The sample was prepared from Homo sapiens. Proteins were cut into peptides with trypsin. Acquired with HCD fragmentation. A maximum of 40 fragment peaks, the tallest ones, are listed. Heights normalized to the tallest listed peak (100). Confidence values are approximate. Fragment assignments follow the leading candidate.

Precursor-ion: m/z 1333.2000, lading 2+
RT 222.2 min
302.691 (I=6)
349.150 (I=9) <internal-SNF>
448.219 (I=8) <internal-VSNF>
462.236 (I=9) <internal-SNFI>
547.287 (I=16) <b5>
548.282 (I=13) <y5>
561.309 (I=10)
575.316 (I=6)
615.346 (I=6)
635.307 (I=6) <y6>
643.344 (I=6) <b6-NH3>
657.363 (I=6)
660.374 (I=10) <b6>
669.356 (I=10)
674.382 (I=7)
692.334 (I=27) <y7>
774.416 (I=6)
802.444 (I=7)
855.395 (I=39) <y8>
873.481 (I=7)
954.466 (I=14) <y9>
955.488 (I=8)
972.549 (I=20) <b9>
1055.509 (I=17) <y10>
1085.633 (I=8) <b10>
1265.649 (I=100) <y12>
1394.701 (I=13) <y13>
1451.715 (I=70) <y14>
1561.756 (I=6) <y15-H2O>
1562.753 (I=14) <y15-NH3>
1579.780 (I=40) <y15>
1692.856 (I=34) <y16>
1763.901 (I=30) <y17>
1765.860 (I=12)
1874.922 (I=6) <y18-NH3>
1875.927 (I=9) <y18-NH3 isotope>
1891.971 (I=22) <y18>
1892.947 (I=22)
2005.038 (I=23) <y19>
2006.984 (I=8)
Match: VVSNFILQALQGEPLTVYGSGSQTR selected as M+1
How sure: 90%
Monoisotopic mass: 2663.3919 Da; Intensity explained: 82%; Residues whose order the peaks leave open: V1-F5, P14-L15, G21-R25